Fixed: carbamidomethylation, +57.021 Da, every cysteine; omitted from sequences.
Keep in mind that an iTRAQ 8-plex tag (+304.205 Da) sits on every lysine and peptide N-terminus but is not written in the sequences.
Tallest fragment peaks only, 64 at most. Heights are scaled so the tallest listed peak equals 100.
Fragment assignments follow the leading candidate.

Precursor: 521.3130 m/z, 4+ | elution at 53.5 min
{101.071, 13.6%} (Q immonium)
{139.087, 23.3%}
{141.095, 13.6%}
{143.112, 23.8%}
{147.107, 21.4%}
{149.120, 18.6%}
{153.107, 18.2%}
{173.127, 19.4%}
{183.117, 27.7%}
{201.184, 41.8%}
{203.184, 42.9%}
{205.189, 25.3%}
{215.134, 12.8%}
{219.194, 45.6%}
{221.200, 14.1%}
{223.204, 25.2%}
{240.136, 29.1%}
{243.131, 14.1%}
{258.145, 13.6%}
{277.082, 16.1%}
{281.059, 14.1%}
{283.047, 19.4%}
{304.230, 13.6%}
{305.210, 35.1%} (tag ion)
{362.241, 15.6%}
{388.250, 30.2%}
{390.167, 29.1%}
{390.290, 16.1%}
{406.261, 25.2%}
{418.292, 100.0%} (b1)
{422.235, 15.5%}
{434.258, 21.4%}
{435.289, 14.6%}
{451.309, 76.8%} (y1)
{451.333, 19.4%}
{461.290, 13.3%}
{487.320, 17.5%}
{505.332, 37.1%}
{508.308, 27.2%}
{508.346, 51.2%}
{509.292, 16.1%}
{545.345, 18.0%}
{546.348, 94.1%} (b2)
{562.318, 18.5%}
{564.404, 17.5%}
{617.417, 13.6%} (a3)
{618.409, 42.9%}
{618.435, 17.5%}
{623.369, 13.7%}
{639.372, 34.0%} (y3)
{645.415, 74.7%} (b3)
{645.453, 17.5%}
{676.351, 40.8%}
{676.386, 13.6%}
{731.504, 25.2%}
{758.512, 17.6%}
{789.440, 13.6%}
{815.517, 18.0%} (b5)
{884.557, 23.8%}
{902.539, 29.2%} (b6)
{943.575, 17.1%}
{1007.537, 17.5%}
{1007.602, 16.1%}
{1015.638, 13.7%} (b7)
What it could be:
1) IQVLGSLVSLEMGK [confident, 99%]
Theoretical neutral mass: 2081.2380 Da
Bonds covered: 8 of 13
Source protein: aldehyde dehydrogenase (NAD(+)) (ALDH7A1, A0ABI7ZYH5)
Location: 200-213
Taxon: Felis catus

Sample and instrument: The origin of the sample is Felis catus. The sample: time: 7 days post-infection. The enzyme used for digestion was trypsin. Which instrument? TripleTOF 5600.